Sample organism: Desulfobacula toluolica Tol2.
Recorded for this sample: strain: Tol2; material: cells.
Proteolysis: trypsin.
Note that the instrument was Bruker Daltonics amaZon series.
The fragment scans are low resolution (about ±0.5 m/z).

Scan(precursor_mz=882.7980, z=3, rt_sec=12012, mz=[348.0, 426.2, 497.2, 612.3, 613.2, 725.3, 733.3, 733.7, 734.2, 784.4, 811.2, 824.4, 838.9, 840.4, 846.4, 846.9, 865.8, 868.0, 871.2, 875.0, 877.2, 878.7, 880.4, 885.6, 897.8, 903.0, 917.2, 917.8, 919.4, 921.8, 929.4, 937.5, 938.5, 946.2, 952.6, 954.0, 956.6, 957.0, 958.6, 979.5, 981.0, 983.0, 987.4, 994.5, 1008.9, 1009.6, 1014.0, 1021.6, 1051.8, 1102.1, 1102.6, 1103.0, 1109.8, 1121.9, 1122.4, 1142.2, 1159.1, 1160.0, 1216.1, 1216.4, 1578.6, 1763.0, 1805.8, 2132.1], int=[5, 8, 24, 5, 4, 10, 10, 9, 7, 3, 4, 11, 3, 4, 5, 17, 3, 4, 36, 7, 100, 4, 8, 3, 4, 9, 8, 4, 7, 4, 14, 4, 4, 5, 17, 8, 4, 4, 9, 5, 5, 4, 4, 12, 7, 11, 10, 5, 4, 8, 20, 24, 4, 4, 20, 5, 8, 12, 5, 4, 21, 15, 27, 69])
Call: ESINADIVLILETLKGDTDGMATAR, secure
Explained intensity: 35%; Bond coverage: 11 of 24; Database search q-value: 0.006; Source protein: Uncharacterozed protein (TOL2_C07690, K0NJ28); Residues: 296-320; Neutral mass: 2645.372 Da; Order not fixed by the main ion series: E1-S2, E12-L14, G16-R25
Matched peaks: 994.5 -> y10 | 1122.4 -> y11 | 733.3 -> y14^2+ | 1578.6 -> y15 | 903.0 -> y17^2+ | 952.6 -> y18^2+ | 1008.9 -> y19^2+ | 2132.1 -> y20 | 1102.1 -> y21^2+ | 1159.1 -> y22^2+ | 1216.1 -> y23^2+ | 919.4 -> y9-18 | 426.2 -> b4-18 | 497.2 -> b5-18 | 612.3 -> b6-18 | 725.3 -> b7-18 | 824.4 -> b8-18